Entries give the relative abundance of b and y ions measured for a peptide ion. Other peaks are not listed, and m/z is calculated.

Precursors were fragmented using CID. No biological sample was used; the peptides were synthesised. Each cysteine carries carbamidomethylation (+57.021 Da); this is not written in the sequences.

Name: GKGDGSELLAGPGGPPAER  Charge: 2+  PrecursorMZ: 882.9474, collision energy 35
304.162	1	y2
358.172	8	b4
375.199	1	y3
415.194	2	b5
429.222	1	b9 2+
454.733	1	y10 2+
472.251	3	y4
493.251	1	b11 2+
502.226	2	b6
511.275	1	y11 2+
569.304	20	y5
570.288	3	b13 2+
598.799	1	b14 2+
626.326	10	y6
631.268	8	b7
632.338	1	y13 2+
647.325	1	b15 2+
683.347	5	y7
695.852	1	b16 2+
704.365	1	y15 2+
731.370	1	b17 2+
744.352	11	b8
780.400	44	y8
790.389	6	y17 2+
795.892	1	b18 2+
837.421	100	y9
854.437	3	y18 2+
857.436	32	b9
908.458	69	y10
928.473	43	b10
985.495	23	b11
1021.543	37	y11
1082.548	2	b12
1134.627	21	y12
1139.569	4	b13
1196.591	13	b14
1263.669	7	y13
1293.643	2	b15
1350.701	3	y14
1390.696	1	b16
1407.723	19	y15
1461.733	1	b17
1522.750	2	y16
1579.771	3	y17
1590.776	6	b18

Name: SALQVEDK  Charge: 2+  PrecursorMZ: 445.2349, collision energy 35
147.113	2	y1
159.076	21	b2
262.140	14	y2
272.160	20	b3
309.658	1	y5 2+
366.200	78	y6 2+
391.182	16	y3
400.219	13	b4
401.719	6	y7 2+
490.251	37	y4
499.287	11	b5
618.309	59	y5
628.330	10	b6
731.393	100	y6
743.357	6	b7
802.430	2	y7

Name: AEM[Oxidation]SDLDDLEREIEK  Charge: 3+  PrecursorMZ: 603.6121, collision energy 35
195.123	1	y3 2+
201.087	4	b2
276.155	1	y2
337.695	1	y5 2+
348.122	2	b3
389.239	1	y3
402.217	1	y6 2+
435.154	1	b4
458.759	3	y7 2+
516.272	6	y8 2+
518.282	1	y4
550.181	1	b5
573.786	4	y9 2+
630.328	5	y10 2+
646.277	1	b11 2+
663.265	1	b6
674.383	1	y5
687.841	5	y11 2+
710.798	1	b12 2+
731.357	26	y12 2+
767.341	1	b13 2+
778.292	1	b7
803.426	1	y6
804.875	100	y13 2+
831.862	1	b14 2+
869.396	1	y14 2+
893.319	1	b8
916.510	1	y7
1006.403	1	b9
1031.537	1	y8
1135.446	1	b10
1146.564	1	y9
1259.648	1	y10
1291.547	1	b11
1374.675	1	y11

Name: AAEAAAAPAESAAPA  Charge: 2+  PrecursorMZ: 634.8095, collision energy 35
187.108	12	y2
258.145	4	y3
272.124	2	b3
329.182	1	y4
343.161	3	b4
414.198	7	b5
416.214	3	y5
485.235	41	b6
545.257	14	y6
556.273	89	b7
616.294	14	y7
653.325	1	b8
713.346	100	y8
724.362	2	b9
784.384	65	y9
853.405	4	b10
855.421	11	y10
926.458	3	y11
940.437	2	b11
997.495	2	y12
1011.474	8	b12
1082.511	84	b13
1126.537	1	y13
1179.564	1	b14

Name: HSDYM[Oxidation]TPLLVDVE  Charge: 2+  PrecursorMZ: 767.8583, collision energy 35
225.098	1	b2
247.129	3	y2
340.125	1	b3
362.156	13	y3
376.139	1	b6 2+
424.666	1	b7 2+
461.224	10	y4
481.208	1	b8 2+
503.188	1	b4
537.750	19	b9 2+
574.308	7	y5
587.284	25	b10 2+
644.798	44	b11 2+
650.224	5	b5
687.392	1	y6
694.332	100	b12 2+
751.272	16	b6
784.445	12	y7
848.324	1	b7
885.493	4	y8
961.408	15	b8
1032.528	1	y9
1074.492	30	b9
1173.561	63	b10
1195.592	1	y10
1288.588	19	b11
1310.618	1	y11
1387.656	2	b12

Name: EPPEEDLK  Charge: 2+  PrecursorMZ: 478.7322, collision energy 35
147.113	3	y1
227.103	8	b2
260.197	8	y2
317.158	1	y5 2+
324.155	1	b3
365.685	100	y6 2+
375.224	24	y3
414.211	1	y7 2+
453.198	1	b4
504.266	18	y4
582.241	1	b5
633.309	7	y5
697.268	3	b6
730.362	28	y6
810.352	1	b7
827.415	1	y7

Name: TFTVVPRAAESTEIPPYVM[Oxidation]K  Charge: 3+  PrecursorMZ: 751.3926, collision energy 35
249.123	5	b2
294.148	6	y2
350.171	8	b3
393.217	20	y3
401.235	7	b7 2+
432.238	11	y7 2+
449.239	12	b4
472.272	5	b9 2+
496.760	11	y8 2+
547.284	27	y9 2+
548.308	31	b5
556.280	18	y4
580.309	24	b11 2+
645.361	12	b6
653.333	21	y5
655.321	15	y11 2+
690.839	26	y12 2+
695.354	100	b13 2+
726.358	8	y13 2+
801.462	11	b7
804.409	7	y14 2+
852.935	15	y15 2+
863.470	39	y7
872.499	11	b8
930.481	16	b17 2+
943.536	16	b9
992.512	22	y8
1002.527	39	y18 2+
1072.579	16	b10
1076.061	10	y19 2+
1093.560	1	y9
1159.611	11	b11
1180.592	5	y10
1260.658	20	b12
1380.672	1	y12
1389.701	5	b13
1502.785	2	b14
1607.810	4	y14

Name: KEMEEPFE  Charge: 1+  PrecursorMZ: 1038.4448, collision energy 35
295.129	3	y2
389.185	5	b3
392.182	20	y3
518.228	7	b4
521.224	6	y4
647.271	100	b5
650.267	2	y5
744.323	10	b6
781.307	6	y6
891.392	73	b7
910.350	7	y7

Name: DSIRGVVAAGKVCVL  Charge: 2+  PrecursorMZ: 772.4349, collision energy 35
231.170	1	y2
316.150	30	b3
364.208	1	b7 2+
391.201	6	y3
409.234	1	y8 2+
435.246	1	b9 2+
472.251	8	b4
490.269	1	y4
508.302	2	y10 2+
527.804	8	b11 2+
529.273	2	b5
577.338	17	b12 2+
618.364	4	y5
628.341	18	b6
657.353	19	b13 2+
671.405	5	y13 2+
675.386	44	y6
706.888	100	b14 2+
714.921	49	y14 2+
727.410	46	b7
746.423	18	y7
798.447	28	b8
817.460	7	y8
869.484	44	b9
916.528	4	y9
926.505	15	b10
1015.597	2	y10
1054.600	20	b11
1072.618	3	y11
1153.669	22	b12
1228.719	42	y12
1313.699	1	b13
1341.803	1	y13
1412.768	1	b14

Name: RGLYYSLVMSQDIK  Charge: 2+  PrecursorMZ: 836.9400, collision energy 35
260.197	18	y2
327.214	3	b3
375.224	8	y3
410.715	1	y7 2+
427.232	1	b7 2+
467.257	1	y8 2+
476.766	2	b8 2+
490.277	6	b4
503.282	3	y4
542.286	2	b9 2+
585.802	2	b10 2+
590.314	18	y5
592.305	3	y10 2+
653.341	12	b5
707.345	8	b12 2+
721.355	25	y6
730.379	4	y12 2+
740.373	8	b6
758.889	2	y13 2+
763.887	3	b13 2+
820.423	17	y7
853.457	22	b7
933.507	3	y8
952.525	72	b8
1020.539	5	y9
1083.566	50	b9
1170.598	13	b10
1183.603	3	y10
1298.656	14	b11
1346.666	1	y11
1413.683	100	b12
1459.750	1	y12
1516.772	2	y13
1526.767	27	b13

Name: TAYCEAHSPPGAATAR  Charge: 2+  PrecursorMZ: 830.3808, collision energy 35
246.156	1	y2
336.155	1	b3
347.204	1	y3
414.222	1	y9 2+
418.241	2	y4
482.752	1	y10 2+
489.278	1	y5
496.186	1	b4
509.208	1	b9 2+
518.270	1	y11 2+
546.299	3	y6
557.735	1	b10 2+
582.791	2	y12 2+
586.245	1	b11 2+
625.229	3	b5
643.352	10	y7
662.807	9	y13 2+
696.266	5	b6
740.405	100	y8
743.325	1	b15 2+
744.338	13	y14 2+
779.857	2	y15 2+
827.437	1	y9
833.325	1	b7
920.357	60	b8
964.496	26	y10
1017.409	4	b9
1035.533	12	y11
1114.462	1	b10
1164.576	5	y12
1171.484	1	b11
1242.521	2	b12
1313.558	1	b13
1324.606	2	y13
1414.606	1	b14
1485.643	2	b15
1558.707	1	y15